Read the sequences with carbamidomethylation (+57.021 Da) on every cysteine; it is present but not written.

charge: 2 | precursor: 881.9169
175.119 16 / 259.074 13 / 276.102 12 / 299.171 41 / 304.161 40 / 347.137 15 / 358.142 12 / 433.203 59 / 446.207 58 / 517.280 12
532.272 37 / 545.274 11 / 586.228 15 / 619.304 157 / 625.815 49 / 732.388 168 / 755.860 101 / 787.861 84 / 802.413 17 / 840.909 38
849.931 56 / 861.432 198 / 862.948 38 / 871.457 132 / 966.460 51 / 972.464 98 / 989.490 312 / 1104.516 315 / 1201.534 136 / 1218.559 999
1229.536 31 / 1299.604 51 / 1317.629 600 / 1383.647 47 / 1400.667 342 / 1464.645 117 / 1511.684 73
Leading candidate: VAQM(ox)VNDQELSVEER
Confidence: very strong
Close rivals: none in contention
Mods: oxidation on M4 | Chemical formula: C71H119N21O29S | Monoisotopic mass: 1761.8203 Da | Precursor error: -0.6 ppm | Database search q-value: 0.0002
Fragment annotation:
175.12	y1
276.10	internal QM(ox)
299.17	b3
304.16	y2
347.14	internal AQM(ox)
433.20	y3
446.21	b4
517.28	a5
532.27	y4
545.27	b5
619.30	y5
732.39	y6
787.86	y13-H2O++
861.43	y7
972.46	y8-NH3
989.49	y8
1104.52	y9
1201.53	y10-NH3
1218.56	y10
1317.63	y11
1400.67	y12-CH4SO

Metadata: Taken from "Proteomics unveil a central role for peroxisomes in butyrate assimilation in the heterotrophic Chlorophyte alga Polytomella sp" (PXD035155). The analysed material came from Polytomella sp. SAG 198.80. The sample: strain: SAG 198.80; material: cells; medium: HBP medium with butyrate (1 gC/L); time: exponential growth phase. The sample was digested using trypsin. The measurements were made on Q Exactive HF.